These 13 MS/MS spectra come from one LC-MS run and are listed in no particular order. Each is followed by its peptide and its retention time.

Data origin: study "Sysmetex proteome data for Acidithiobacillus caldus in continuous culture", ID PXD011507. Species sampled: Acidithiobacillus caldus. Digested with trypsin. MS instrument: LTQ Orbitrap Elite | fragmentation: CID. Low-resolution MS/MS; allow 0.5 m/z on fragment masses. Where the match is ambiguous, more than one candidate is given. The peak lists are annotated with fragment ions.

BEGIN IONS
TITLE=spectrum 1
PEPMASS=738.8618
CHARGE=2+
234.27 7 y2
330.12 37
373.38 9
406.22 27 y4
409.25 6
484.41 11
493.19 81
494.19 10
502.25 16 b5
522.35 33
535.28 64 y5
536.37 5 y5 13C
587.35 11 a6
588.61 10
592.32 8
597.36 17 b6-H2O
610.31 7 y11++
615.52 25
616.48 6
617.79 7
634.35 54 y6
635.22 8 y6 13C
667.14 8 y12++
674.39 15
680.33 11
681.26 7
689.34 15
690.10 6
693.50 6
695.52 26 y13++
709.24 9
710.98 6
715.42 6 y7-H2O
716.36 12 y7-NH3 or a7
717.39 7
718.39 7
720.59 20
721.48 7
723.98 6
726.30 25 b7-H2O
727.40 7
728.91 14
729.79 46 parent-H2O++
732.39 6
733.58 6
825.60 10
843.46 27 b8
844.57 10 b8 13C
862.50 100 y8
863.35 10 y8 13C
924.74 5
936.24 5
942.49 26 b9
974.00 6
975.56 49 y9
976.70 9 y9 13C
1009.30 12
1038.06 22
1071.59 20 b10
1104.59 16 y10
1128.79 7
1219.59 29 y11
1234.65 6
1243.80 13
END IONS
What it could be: {"SGIDEIEVVEGDSK": "99%"}
Elution time: 46.0 minutes

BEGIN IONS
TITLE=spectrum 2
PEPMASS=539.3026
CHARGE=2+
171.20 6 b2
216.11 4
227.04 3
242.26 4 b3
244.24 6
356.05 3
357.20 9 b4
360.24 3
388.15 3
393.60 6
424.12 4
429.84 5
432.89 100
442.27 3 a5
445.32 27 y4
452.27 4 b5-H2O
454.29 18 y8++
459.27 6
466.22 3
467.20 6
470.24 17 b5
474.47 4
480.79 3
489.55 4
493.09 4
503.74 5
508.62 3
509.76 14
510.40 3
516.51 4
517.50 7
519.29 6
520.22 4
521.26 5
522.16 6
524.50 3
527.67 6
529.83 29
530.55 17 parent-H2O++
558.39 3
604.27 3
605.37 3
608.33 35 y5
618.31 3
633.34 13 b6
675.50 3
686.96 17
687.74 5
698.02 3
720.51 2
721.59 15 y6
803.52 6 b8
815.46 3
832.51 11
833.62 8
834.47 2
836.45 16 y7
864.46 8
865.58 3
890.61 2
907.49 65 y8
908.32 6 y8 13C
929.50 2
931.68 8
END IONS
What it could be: {"AVADLYGLQK": "99%"}
Elution time: 41.7 minutes

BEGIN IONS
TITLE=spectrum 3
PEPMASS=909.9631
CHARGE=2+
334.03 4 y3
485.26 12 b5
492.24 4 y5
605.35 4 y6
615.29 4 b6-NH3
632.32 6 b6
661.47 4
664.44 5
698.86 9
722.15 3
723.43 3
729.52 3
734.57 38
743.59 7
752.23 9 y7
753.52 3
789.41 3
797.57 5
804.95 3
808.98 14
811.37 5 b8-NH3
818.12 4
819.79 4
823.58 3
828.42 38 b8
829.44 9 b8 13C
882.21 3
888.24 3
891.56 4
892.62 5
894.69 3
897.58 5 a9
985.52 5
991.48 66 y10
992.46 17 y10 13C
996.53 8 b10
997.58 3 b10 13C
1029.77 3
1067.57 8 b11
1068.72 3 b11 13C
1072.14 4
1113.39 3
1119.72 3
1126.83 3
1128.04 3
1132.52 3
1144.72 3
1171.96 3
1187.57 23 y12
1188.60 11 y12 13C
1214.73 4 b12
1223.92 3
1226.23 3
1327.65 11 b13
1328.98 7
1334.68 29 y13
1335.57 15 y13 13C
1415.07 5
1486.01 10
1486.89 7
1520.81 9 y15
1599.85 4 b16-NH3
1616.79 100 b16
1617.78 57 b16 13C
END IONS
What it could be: {"NALGEFPVPAAFISAMPS": "99%"}
Elution time: 78.8 minutes

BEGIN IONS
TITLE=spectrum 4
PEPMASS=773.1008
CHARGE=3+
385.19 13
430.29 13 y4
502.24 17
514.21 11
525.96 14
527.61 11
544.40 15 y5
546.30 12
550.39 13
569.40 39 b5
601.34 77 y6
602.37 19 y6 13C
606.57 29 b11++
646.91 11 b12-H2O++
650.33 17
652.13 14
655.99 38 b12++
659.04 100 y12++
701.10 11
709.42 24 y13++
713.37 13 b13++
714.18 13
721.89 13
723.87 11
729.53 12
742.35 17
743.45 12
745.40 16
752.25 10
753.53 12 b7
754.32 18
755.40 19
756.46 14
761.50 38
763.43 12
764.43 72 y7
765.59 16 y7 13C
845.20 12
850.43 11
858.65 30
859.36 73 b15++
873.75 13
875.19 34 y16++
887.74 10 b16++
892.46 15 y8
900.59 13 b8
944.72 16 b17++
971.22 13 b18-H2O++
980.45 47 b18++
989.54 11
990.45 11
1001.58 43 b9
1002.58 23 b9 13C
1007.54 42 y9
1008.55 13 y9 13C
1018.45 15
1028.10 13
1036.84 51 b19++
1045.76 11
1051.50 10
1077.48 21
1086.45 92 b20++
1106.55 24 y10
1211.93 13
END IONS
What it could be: {"KLVDLPSFTPIVDQYGNAIVK": "99%"}
Elution time: 69.6 minutes

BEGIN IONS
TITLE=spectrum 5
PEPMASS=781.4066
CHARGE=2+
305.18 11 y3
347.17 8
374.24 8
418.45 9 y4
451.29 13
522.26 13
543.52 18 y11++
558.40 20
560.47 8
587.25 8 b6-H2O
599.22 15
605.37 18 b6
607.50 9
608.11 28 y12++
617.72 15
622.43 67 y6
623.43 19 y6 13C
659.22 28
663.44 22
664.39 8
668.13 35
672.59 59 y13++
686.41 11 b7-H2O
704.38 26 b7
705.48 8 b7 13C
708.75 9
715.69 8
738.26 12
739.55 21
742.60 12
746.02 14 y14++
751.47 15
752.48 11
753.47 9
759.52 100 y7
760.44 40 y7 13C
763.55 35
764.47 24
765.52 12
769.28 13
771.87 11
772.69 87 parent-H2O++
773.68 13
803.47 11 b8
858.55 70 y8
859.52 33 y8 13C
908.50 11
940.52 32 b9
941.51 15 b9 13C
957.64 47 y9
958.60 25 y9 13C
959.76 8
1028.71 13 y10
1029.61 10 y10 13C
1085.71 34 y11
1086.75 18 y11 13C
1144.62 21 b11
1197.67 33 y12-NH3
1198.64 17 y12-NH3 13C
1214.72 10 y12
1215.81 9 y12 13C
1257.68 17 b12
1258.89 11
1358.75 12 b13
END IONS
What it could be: {"AFEEGAVVHGFLTGK": "99%"}
Elution time: 53.6 minutes

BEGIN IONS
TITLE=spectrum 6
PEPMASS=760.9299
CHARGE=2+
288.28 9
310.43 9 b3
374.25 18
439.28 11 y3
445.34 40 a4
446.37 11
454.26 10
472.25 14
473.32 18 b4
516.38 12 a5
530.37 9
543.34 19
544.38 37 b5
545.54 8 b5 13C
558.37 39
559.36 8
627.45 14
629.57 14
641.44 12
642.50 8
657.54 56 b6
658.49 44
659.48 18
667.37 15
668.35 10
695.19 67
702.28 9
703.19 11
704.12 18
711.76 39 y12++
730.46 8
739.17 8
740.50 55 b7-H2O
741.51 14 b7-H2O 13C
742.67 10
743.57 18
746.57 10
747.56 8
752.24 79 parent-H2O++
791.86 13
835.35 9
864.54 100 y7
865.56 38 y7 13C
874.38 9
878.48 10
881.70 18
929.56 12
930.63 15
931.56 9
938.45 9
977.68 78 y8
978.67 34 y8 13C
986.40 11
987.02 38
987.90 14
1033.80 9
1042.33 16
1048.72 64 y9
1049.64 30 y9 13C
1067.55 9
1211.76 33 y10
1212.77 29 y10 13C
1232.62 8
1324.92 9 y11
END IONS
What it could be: {"VPIYALTPQVYTR": "99%"}
Elution time: 55.9 minutes

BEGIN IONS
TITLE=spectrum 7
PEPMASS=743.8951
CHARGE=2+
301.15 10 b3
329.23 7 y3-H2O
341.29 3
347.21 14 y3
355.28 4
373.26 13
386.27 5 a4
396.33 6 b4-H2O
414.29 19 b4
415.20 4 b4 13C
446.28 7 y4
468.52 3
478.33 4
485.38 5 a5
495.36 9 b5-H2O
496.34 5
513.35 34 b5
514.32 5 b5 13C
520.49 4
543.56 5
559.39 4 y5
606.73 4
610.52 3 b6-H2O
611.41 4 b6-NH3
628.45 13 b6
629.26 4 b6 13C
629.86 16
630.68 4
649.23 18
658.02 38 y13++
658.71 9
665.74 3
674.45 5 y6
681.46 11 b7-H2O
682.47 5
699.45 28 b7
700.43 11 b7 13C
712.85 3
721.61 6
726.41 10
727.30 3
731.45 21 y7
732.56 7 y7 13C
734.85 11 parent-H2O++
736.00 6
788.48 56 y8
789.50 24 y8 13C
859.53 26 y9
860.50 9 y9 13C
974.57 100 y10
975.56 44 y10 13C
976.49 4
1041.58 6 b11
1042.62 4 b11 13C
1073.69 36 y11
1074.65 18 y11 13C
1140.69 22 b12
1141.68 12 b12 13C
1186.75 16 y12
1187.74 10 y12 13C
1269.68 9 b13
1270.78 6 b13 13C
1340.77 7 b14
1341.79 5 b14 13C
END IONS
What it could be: {"TAQLVDAGGDLVEAK": "99%"}
Elution time: 44.1 minutes

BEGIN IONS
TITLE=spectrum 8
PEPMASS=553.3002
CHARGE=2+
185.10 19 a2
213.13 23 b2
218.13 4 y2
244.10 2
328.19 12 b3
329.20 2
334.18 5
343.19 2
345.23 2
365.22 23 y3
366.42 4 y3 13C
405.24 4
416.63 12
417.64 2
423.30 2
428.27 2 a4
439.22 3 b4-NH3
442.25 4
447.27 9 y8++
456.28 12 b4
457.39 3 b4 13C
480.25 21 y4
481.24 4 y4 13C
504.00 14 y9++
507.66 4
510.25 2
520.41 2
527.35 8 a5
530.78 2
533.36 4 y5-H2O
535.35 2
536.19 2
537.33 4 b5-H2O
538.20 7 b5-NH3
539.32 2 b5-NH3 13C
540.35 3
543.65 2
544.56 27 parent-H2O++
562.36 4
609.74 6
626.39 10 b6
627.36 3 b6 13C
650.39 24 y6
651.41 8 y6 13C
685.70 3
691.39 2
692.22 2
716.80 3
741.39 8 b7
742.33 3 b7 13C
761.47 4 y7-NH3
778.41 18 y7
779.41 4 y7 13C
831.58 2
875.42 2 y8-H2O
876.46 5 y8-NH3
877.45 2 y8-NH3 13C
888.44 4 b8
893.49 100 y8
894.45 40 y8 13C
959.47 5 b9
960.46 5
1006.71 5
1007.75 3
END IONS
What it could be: {"VLDQVADFAK": "99%"}
Elution time: 44.9 minutes

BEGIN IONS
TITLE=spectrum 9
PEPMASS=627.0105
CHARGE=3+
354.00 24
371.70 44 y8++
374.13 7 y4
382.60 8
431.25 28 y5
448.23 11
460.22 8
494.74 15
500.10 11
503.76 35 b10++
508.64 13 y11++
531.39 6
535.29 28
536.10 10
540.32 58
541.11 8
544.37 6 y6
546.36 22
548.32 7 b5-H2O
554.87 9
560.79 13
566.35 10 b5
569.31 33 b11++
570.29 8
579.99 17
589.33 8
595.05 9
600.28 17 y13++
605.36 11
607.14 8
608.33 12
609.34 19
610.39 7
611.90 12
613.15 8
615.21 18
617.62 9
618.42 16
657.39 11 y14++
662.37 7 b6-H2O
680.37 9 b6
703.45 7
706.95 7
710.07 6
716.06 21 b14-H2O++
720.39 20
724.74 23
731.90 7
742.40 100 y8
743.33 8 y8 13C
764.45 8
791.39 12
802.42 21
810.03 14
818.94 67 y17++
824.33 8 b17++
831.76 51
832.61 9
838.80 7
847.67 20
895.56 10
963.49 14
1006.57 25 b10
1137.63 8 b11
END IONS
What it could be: {"EIPLLNPSAAMPTLGAAGR": "99%"}
Elution time: 67.2 minutes

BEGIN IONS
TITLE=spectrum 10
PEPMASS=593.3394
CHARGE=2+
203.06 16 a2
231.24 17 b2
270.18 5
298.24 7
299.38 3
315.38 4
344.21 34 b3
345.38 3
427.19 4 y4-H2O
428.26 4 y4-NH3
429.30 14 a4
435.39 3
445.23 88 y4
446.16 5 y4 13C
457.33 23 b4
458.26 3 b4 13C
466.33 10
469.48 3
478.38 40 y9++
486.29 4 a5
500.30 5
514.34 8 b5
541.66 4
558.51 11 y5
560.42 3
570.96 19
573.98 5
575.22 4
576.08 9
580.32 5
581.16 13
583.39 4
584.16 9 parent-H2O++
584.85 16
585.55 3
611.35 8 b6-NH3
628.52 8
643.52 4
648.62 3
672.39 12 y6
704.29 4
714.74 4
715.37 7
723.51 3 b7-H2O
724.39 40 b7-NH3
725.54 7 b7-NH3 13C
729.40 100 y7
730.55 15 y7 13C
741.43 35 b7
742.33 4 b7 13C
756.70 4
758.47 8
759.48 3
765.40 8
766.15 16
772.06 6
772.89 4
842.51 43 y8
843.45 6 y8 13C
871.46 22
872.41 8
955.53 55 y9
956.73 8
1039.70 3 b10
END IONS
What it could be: {"MVLLGNLPSNK": "99%"}
Elution time: 50.1 minutes

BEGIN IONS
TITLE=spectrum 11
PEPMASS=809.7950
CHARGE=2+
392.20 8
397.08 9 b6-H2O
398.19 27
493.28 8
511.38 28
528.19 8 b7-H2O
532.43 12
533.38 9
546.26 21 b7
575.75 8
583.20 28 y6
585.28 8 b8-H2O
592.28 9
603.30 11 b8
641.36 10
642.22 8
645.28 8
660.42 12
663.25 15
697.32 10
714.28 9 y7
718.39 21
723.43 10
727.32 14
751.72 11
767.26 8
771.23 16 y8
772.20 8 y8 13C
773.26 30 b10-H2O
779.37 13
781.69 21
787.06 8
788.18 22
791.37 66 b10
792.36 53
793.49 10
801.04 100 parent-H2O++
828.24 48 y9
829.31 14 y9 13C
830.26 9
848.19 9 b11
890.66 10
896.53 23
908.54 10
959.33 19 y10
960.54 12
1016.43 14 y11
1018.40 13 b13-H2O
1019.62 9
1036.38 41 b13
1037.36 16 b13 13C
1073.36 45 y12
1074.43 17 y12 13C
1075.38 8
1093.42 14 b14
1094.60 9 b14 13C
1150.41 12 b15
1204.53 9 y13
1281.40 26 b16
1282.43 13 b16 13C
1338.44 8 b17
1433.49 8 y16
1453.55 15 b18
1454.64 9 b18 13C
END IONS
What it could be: {"GGAGGDMGGMGGMGGMGDF": "99%"}
Elution time: 59.6 minutes

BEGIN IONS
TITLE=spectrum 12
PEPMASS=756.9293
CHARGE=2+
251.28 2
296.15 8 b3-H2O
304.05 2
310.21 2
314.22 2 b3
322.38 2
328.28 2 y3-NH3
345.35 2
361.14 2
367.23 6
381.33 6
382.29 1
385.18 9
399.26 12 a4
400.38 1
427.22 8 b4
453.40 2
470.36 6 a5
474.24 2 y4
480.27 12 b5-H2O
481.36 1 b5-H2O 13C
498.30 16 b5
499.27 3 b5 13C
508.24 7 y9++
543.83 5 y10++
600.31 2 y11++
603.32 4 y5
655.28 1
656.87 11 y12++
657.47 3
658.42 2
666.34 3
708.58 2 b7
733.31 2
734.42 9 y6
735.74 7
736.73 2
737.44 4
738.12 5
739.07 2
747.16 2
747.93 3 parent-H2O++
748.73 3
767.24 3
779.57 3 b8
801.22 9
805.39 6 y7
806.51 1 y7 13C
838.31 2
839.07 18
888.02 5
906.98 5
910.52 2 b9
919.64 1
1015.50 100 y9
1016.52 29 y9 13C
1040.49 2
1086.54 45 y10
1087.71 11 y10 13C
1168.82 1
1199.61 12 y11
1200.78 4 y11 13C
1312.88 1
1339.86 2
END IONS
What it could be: {"VTLIAPIAMEEGLR": "99%"}
Elution time: 65.0 minutes

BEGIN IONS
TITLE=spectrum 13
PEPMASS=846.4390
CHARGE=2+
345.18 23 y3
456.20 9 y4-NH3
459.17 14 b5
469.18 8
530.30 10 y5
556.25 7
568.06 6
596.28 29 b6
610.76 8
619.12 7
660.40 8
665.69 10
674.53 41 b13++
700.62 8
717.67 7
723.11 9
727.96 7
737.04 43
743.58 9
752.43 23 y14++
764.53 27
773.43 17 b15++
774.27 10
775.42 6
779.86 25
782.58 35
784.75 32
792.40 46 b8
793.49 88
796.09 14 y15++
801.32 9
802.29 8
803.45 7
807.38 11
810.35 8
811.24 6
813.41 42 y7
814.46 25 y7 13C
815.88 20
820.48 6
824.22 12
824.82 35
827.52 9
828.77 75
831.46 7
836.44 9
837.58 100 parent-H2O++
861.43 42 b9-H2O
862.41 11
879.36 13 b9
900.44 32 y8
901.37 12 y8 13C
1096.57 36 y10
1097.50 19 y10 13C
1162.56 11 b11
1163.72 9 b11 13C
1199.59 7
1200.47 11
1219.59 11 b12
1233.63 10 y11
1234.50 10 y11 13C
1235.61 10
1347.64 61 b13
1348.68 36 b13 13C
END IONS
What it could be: {"TSGGRHPVSPWGQPTK": "99%"}
Elution time: 33.1 minutes